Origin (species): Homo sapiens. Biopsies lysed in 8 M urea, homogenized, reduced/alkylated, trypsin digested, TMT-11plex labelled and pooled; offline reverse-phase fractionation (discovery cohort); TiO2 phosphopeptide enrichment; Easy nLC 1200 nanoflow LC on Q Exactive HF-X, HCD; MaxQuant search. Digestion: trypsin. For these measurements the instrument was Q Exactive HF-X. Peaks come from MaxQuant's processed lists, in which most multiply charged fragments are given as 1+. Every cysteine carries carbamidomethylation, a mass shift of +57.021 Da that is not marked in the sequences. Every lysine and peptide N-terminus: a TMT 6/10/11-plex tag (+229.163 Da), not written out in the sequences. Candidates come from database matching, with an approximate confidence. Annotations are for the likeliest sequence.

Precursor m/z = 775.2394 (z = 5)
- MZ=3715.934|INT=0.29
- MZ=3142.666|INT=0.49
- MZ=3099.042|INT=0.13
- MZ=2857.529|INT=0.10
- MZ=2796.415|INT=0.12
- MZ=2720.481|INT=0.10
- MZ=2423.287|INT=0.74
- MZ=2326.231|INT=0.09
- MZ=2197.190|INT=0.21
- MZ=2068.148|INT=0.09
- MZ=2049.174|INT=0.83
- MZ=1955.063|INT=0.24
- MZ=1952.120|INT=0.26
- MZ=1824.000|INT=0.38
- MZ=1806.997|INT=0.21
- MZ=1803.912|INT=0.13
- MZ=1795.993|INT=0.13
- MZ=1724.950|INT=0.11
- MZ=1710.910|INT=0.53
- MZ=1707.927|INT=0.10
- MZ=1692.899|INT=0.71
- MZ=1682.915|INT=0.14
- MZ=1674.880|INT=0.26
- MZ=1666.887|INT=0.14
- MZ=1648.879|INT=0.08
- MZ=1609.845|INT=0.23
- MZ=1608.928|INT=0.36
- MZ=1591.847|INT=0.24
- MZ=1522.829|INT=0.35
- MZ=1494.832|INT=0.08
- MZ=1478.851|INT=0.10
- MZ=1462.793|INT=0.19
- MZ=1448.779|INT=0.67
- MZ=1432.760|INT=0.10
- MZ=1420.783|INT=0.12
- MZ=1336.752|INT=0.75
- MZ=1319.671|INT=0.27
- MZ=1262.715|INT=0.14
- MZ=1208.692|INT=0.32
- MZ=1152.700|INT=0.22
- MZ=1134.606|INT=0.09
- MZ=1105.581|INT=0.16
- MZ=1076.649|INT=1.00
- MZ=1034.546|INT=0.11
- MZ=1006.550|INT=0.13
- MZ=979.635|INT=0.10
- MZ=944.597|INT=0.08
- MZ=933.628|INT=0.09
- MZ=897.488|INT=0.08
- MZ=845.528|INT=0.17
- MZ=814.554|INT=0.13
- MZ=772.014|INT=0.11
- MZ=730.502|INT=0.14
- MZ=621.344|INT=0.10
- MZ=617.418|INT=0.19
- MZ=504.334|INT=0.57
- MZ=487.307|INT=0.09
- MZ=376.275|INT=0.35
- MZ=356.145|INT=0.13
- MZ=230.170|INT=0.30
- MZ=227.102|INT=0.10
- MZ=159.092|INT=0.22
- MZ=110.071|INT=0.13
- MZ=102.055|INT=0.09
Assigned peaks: y1 +K 376.28 | y2 +Q 504.33 | y3 +I 617.42 | y4 +L 730.50 | y5 +D 845.53 | y6 +V 944.60 | y8 +HA 1152.70 | y13 1952.12 | y14 +P 2049.17 | b3 +YLD 621.34 | b6 +KTE 1208.69 | b7 +Q 1336.75 | b8 +W 1522.83 | b10 +ST 1710.91 | b11 +L 1824.00 | b17 2720.48 | b18 +H 2857.53 | b21 +AVD 3142.67 | y2-NH3 487.31 | b9-H2O 1591.85 | b10-H2O 1692.90 | a8 1494.83 | a10 1682.92 | a11 1795.99 | int(PE) 227.10 | int(PPETKD) 897.49 | immonium E 102.06 | immonium H 110.07 | immonium W 159.09 | intact tag 230.17
Possible peptides:
#1 YLDKTEQWSTLPPETKDHAVDLIQK, 99%
Modifications: only the fixed ones; Intensity explained: 53%; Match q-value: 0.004; Measured neutral mass: 3871.161 Da; Order taken from the database: Y1-D3, K4-E6, S9-T10, P13-D17